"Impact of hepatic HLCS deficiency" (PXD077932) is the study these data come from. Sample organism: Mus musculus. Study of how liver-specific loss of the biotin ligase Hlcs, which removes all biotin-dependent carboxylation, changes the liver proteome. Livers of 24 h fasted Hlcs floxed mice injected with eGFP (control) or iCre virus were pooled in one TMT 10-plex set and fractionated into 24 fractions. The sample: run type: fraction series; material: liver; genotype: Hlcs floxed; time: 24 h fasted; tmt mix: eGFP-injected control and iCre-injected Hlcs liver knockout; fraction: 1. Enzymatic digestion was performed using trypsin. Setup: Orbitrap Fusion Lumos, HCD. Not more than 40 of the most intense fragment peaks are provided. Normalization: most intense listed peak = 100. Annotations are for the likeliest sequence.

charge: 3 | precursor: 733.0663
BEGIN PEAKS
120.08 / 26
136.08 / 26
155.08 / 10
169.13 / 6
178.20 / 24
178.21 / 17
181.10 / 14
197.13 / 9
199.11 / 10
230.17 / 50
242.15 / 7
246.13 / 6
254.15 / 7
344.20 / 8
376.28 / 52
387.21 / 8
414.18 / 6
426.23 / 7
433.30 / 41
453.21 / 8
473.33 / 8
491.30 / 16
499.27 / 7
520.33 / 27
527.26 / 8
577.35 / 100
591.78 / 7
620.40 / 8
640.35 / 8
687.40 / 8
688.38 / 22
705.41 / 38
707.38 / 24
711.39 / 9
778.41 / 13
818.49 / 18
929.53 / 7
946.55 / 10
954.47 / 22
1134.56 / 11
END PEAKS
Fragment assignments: 155.08: b2, 169.13: internal-PV-CO, 181.10: internal-PT-H2O, 197.13: internal-PV, 199.11: internal-PT, 230.17: whole tag, 242.15: internal-QL, 254.15: b3, 344.20: y5-H2O²⁺, 376.28: y1, 387.21: internal-C[+57.0215]LL, 414.18: b4, 426.23: internal-PTVQ, 433.30: y2, 499.27: a5, 520.33: y3, 527.26: b5, 577.35: y4, 640.35: b6, 687.40: y5-H2O, 688.38: y5-NH3, 705.41: y5, 711.39: b7, 818.49: y6, 929.53: y7-NH3, 946.55: y7, 954.47: b10, 1134.56: b12-H2O
Possible identities: {"GPVC[+57.0215]LLAGGEPTVQLQGSGK[+229.1629]": "99%"}
Formula: C92[13C]4H162N25[15N]O30S; Monoisotopic mass: 2196.1775 Da; Explained intensity: 74%; Cleavages seen: 14 of 19; Source protein: Glycerate kinase (Glyctk, Q8QZY2); Location: 400-419; Species: Mus musculus